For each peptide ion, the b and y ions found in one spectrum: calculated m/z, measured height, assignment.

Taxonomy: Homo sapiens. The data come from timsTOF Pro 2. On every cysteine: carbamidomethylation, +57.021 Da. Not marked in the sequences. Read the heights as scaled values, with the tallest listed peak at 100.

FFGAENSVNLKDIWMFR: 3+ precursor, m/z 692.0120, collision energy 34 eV
mz[295.144]=41 "b2"
mz[352.166]=61 "b3"
mz[423.203]=40 "b4"
mz[453.228]=43 "y3"
mz[611.824]=73 "y9(2+)"
mz[639.307]=54 "y4"
mz[661.822]=47 "b12(2+)"
mz[704.874]=63 "y11(2+)"
mz[752.391]=66 "y5"
mz[761.895]=100 "y12(2+)"
mz[826.417]=8 "y13(2+)"
mz[852.389]=43 "b8"
mz[861.935]=64 "y14(2+)"
mz[867.418]=24 "y6"
mz[890.446]=74 "y15(2+)"
mz[963.980]=64 "y16(2+)"
mz[966.432]=9 "b9"
mz[995.513]=25 "y7"
mz[1079.516]=19 "b10"
mz[1108.597]=34 "y8"
mz[1222.640]=49 "y9"

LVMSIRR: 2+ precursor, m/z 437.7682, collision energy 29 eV
mz[444.304]=41 "y3"
mz[531.336]=60 "y4"
mz[662.377]=100 "y5"
mz[700.417]=36 "b6"
mz[761.445]=48 "y6"

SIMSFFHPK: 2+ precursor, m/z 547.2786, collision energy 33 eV
mz[381.224]=26 "y3"
mz[528.293]=29 "y4"
mz[675.361]=29 "y5"
mz[762.393]=39 "y6"
mz[893.434]=100 "y7"
mz[1006.518]=31 "y8"

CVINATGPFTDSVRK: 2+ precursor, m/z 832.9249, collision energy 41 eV
mz[260.106]=100 "b2"
mz[402.282]=45 "y3"
mz[487.233]=35 "b4"
mz[489.314]=72 "y4"
mz[558.270]=98 "b5"
mz[705.389]=48 "y6"
mz[949.510]=50 "y8"
mz[960.461]=37 "b9"
mz[1006.532]=32 "y9"
mz[1107.579]=39 "y10"
mz[1178.616]=46 "y11"
mz[1263.567]=42 "b12"
mz[1292.659]=35 "y12"

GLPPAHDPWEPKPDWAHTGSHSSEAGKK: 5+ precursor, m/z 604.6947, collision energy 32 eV
mz[275.208]=59 "y2"
mz[332.229]=57 "y3"
mz[403.266]=51 "y4"
mz[422.220]=96 "y8(2+)"
mz[544.770]=45 "y11(2+)"
mz[613.300]=44 "y12(2+)"
mz[619.341]=47 "y6"
mz[648.818]=70 "y13(2+)"
mz[688.341]=6 "b7"
mz[706.373]=100 "y7"
mz[769.375]=64 "b14(2+)"
mz[785.394]=26 "b8"
mz[799.371]=48 "y15(2+)"
mz[843.432]=22 "y8"
mz[847.898]=71 "y16(2+)"
mz[960.472]=39 "y18(2+)"
mz[987.485]=33 "y10"
mz[1016.987]=50 "b18(2+)"
mz[1045.498]=20 "b19(2+)"
mz[1088.533]=29 "y11"
mz[1166.559]=63 "y21(2+)"
mz[1197.569]=15 "b11"
mz[1244.575]=16 "b23(2+)"

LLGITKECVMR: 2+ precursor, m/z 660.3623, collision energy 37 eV
mz[227.175]=46 "b2"
mz[284.197]=76 "b3"
mz[397.281]=41 "b4"
mz[498.329]=37 "b5"
mz[565.258]=65 "y4"
mz[626.424]=31 "b6"
mz[694.301]=58 "y5"
mz[755.466]=37 "b7"
mz[822.396]=100 "y6"
mz[923.444]=81 "y7"
mz[1014.565]=15 "b9"
mz[1036.528]=38 "y8"
mz[1093.549]=69 "y9"
mz[1145.606]=39 "b10"
mz[1206.633]=29 "y10"

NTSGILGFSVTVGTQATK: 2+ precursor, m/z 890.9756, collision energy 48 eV
mz[360.151]=51 "b4"
mz[447.256]=48 "y4"
mz[473.235]=100 "b5"
mz[548.304]=60 "y5"
mz[586.320]=41 "b6"
mz[605.325]=77 "y6"
mz[704.394]=42 "y7"
mz[790.409]=59 "b8"
mz[805.441]=59 "y8"
mz[877.441]=41 "b9"
mz[904.510]=62 "y9"
mz[976.510]=30 "b10"
mz[991.542]=67 "y10"
mz[1138.610]=16 "y11"
mz[1195.632]=42 "y12"
mz[1308.716]=48 "y13"
mz[1478.821]=28 "y15"
mz[1565.853]=86 "y16"

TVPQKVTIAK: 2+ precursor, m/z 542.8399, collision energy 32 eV
mz[432.282]=61 "y4"
mz[554.330]=100 "b5"
mz[653.398]=65 "b6"
mz[659.445]=53 "y6"
mz[787.504]=41 "y7"
mz[884.556]=75 "y8"
mz[938.567]=88 "b9"

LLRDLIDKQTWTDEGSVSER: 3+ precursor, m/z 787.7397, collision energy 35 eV
mz[304.162]=56 "y2"
mz[484.300]=93 "b8(2+)"
mz[498.303]=7 "b4"
mz[548.330]=100 "b9(2+)"
mz[577.294]=41 "y5"
mz[598.854]=71 "b10(2+)"
mz[611.388]=59 "b5"
mz[634.315]=49 "y6"
mz[691.893]=53 "b11(2+)"
mz[697.813]=65 "y12(2+)"
mz[724.472]=63 "b6"
mz[742.417]=16 "b12(2+)"
mz[761.860]=88 "y13(2+)"
mz[763.358]=85 "y7"
mz[799.930]=56 "b13(2+)"
mz[839.499]=42 "b7"
mz[875.916]=71 "y15(2+)"
mz[878.385]=73 "y8"
mz[967.594]=78 "b8"
mz[979.433]=62 "y9"
mz[1094.050]=55 "b19(2+)"
mz[1095.652]=45 "b9"
mz[1165.512]=7 "y10"
mz[1266.560]=44 "y11"
mz[1483.827]=7 "b12"

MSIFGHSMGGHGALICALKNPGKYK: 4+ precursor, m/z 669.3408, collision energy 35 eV
mz[219.080]=66 "b2"
mz[310.176]=40 "y2"
mz[332.164]=37 "b3"
mz[380.676]=49 "b7(2+)"
mz[438.271]=50 "y3"
mz[509.806]=60 "y9(2+)"
mz[536.254]=62 "b5"
mz[592.345]=55 "y5"
mz[600.258]=65 "b12(2+)"
mz[635.776]=59 "b13(2+)"
mz[692.318]=62 "b14(2+)"
mz[702.905]=52 "y12(2+)"
mz[706.388]=93 "y6"
mz[738.424]=100 "y13(2+)"
mz[748.860]=66 "b15(2+)"
mz[760.345]=31 "b7"
mz[766.935]=7 "y14(2+)"
mz[828.876]=43 "b16(2+)"
mz[834.483]=59 "y7"
mz[835.464]=45 "y15(2+)"
mz[863.975]=59 "y16(2+)"
mz[864.394]=30 "b17(2+)"
mz[892.485]=55 "y17(2+)"
mz[920.936]=54 "b18(2+)"
mz[947.567]=37 "y8"
mz[958.006]=44 "y18(2+)"
mz[984.984]=43 "b19(2+)"
mz[1001.522]=57 "y19(2+)"
mz[1005.428]=61 "b10"
mz[1018.604]=49 "y9"
mz[1172.096]=53 "y22(2+)"
mz[1178.635]=46 "y10"
mz[1183.090]=44 "b23(2+)"
mz[1270.546]=7 "b13"
mz[1291.719]=7 "y11"

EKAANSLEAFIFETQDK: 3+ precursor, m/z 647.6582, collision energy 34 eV
mz[400.219]=94 "b4"
mz[422.214]=98 "b8(2+)"
mz[491.246]=81 "y4"
mz[601.294]=100 "b6"
mz[620.289]=63 "y5"
mz[714.378]=47 "b7"
mz[767.357]=66 "y6"
mz[843.421]=51 "b8"
mz[880.441]=80 "y7"
mz[914.458]=65 "b9"
mz[1027.510]=55 "y8"
mz[1061.526]=59 "b10"
mz[1098.547]=26 "y9"